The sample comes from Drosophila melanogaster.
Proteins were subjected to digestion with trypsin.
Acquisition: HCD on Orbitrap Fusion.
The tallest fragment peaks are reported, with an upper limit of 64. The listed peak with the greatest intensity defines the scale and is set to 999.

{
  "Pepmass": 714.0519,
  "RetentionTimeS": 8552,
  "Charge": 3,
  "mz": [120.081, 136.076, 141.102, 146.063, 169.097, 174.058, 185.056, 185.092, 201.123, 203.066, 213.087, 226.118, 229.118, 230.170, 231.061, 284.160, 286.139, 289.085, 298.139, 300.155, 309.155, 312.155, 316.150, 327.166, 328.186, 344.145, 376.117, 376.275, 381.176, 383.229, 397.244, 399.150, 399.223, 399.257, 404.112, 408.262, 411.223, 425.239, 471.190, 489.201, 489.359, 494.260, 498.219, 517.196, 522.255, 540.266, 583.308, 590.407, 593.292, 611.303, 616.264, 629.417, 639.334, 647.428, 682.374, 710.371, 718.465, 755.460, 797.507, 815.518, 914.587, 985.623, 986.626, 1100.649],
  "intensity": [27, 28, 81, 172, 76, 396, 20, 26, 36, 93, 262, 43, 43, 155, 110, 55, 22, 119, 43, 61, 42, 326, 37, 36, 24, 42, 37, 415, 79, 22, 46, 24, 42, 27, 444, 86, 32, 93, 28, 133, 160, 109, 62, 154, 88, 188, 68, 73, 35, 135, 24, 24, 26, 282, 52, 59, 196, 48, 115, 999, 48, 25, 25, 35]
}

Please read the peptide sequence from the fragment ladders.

The 3+ precursor at m/z 714.0519 corresponds to a neutral mass of 2139.134 Da.

We read the y series from the C-terminus, starting from water plus a proton (19.018):
y1 376.275: +357.257 = K(+229.16)
y2 489.359: +113.084 = L/I
y3 590.407: +101.048 = T
y4 647.428: +57.021 = G
y5 718.465: +71.037 = A
y6 815.518: +97.053 = P
y7 914.587: +99.069 = V
y8 985.623: +71.036 = A
y9 1100.649: +115.026 = D
From: last y ion; to: whole peptide (MH+); difference: 1039.49 = an unread stretch

b ions read from the N-terminal end; the starting point is a proton (1.007):
b1 174.058: +173.051 = M with the terminal +42.01
b2 289.085: +115.027 = D
b3 404.112: +115.027 = D
b4 517.196: +113.084 = L/I
b5 616.264: +99.068 = V

Between the cleavages of b 616.264 and y 1100.649, by the precursor mass: 424.24 = an unread stretch

Together the steps give (+42.01)-MDDLV{424.24}DAVPAGTLK(+229.16), with each open stretch written as its mass. L is written for L/I.

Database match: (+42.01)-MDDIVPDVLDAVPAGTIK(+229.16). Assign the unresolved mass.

The gap of 424.24 is PDVL, calculated 424.232.
Total: 2139.134 Da calculated, 2139.134 Da from the precursor.

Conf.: 99%
Ions assigned: [(815.518, "y6"), (404.112, "b3"), (376.275, "y1"), (174.058, "b1"), (312.155, "VPD internal"), (647.428, "y4"), (213.087, "PD internal"), (718.465, "y5"), (540.266, "PDVLD internal"), (146.063, "a1"), (489.359, "y2"), (230.170, "intact tag"), (517.196, "b4"), (611.303, "PDVLDA internal"), (489.201, "a4"), (289.085, "b2"), (797.507, "y6-18"), (231.061, "DD internal"), (425.239, "DIVP internal"), (203.066, "DD-28 internal"), (408.262, "y6^2+"), (141.102, "PA-28 internal"), (169.097, "PA internal"), (590.407, "y3"), (300.155, "LDA internal"), (914.587, "y7"), (226.118, "PAG internal"), (229.118, "DI internal"), (344.145, "DDI internal"), (399.223, "VLDA internal"), (376.117, "a3"), (327.166, "PAGT internal"), (201.123, "DI-28 internal"), (1100.649, "y9"), (411.223, "VPDV internal"), (399.257, "y6-18^2+"), (185.092, "PD-28 internal"), (986.626, "y8 isotope"), (985.623, "y8"), (629.417, "y4-18"), (616.264, "b5"), (328.186, "DIV internal"), (286.139, "DAV internal")]